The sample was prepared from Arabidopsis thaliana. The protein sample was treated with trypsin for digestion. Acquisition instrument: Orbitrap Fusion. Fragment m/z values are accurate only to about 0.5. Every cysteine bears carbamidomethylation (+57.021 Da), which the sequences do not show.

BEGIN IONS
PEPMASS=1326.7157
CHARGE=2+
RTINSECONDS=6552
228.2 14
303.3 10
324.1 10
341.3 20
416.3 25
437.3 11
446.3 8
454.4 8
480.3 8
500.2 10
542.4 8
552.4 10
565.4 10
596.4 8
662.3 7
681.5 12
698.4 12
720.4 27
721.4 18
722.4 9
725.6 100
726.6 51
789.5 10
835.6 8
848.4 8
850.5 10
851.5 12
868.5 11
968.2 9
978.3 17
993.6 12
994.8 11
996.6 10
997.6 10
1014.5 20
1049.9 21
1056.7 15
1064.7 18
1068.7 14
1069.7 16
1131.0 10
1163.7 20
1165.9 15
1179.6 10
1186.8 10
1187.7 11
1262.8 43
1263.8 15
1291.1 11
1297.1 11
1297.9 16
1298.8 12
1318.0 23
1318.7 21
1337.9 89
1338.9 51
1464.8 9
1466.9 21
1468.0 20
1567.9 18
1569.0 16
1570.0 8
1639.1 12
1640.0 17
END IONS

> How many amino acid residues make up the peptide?
It contains 24 residues.

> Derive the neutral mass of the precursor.
It is 2651.417 Da, since (m/z − 1.00728) × 2 gives that value.

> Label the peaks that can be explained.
[(303.3, "y3+"), (416.3, "y4+"), (725.6, "y7+"), (1337.9, "y12+"), (1466.9, "y13+"), (1567.9, "y14+"), (1639.1, "y15+"), (978.3, "y18++"), (1262.8, "y23++"), (228.2, "b2+"), (341.3, "b3+"), (454.4, "b4+"), (698.4, "b6+"), (1014.5, "b9+"), (1186.8, "b11+"), (437.3, "b4-NH3+"), (552.4, "b5-NH3+"), (681.5, "b6-NH3+"), (868.5, "b8-H2O+"), (996.6, "b9-H2O+"), (997.6, "b9-NH3+"), (1068.7, "b10-NH3+"), (1318.0, "precursor-H2O++"), (726.6, "y7+ isotope"), (1338.9, "y12+ isotope"), (1468.0, "y13+ isotope"), (1569.0, "y14+ isotope")]

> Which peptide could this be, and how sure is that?
QVLIDESTQATEPECLIPLVLGVK - very high